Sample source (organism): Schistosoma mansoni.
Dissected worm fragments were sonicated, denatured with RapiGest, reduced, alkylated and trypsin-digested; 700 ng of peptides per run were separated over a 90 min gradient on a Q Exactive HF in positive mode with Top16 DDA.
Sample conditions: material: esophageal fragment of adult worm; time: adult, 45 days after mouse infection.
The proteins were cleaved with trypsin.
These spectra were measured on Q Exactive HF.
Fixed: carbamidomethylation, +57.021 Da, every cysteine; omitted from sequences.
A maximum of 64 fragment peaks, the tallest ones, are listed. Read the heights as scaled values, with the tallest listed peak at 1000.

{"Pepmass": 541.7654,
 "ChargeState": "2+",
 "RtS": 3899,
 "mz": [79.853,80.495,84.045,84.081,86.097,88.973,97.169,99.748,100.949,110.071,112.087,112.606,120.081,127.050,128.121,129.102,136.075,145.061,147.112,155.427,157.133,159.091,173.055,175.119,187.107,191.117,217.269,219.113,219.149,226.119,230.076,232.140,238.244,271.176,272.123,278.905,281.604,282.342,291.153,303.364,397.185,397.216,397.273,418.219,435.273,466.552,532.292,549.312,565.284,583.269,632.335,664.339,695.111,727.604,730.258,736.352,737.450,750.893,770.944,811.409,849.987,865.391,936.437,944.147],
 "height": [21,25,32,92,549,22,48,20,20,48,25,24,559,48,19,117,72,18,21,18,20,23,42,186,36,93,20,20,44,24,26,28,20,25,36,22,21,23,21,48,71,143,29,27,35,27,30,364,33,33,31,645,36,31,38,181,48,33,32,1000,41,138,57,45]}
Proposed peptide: GDVFDNFLR - almost certain
Theoretical neutral mass: 1081.5193 Da | Cleavages seen: 6 of 8 | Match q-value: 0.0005
Annotated peaks:
L/I immonium: 86.097
R-17 immonium: 112.087
F immonium: 120.081
a2: 145.061
b2: 173.055
y1: 175.119
DN internal: 230.076
y2-17: 271.176
b3: 272.123
y3: 435.273
y4-17: 532.292
y4: 549.312
y5: 664.339
y6: 811.409